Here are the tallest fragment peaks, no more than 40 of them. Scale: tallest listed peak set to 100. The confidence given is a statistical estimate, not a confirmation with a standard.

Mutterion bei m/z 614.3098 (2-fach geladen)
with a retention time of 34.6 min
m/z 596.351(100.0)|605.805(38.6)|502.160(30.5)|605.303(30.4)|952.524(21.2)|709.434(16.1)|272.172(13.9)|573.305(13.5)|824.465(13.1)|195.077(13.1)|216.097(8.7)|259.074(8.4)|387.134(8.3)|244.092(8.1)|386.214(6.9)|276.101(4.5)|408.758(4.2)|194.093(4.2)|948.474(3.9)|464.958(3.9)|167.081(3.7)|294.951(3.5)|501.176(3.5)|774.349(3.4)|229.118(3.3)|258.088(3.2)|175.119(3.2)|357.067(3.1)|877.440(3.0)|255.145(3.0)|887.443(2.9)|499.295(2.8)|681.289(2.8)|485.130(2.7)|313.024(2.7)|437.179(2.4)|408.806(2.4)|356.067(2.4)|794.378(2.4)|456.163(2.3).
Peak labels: 175.119 y1 +R | 272.172 y2 +P | 386.214 y3 +N | 499.295 y4 +I | 596.351 y5 +P | 709.434 y6 +I | 824.465 y7 +D | 952.524 y8 +Q | 276.101 b2 +QM[+15.9949] | 255.145 y2-NH3 | 258.088 b2-H2O | 259.074 b2-NH3 | 387.134 b3-NH3 | 501.176 b4-H2O | 502.160 b4-NH3 | 605.303 precursor-H2O^2 | 216.097 internal-QD-CO | 229.118 internal-DI | 244.092 internal-QD | 605.805 precursor-H2O^2 iso1
Sequences that fit: {"QM[+15.9949]QDIPINPR": "99%"}
Elemental formula: C51H86N16O17S; Precursor error: -2.2 ppm; From protein: DNA polymerase iota (POLI, Q9UNA4); Position in protein: 576-585; Organism: Homo sapiens; Measured neutral mass: 1226.605 Da

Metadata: The material is from Homo sapiens. Proteins were cut into peptides with trypsin. Fragmentation used: HCD.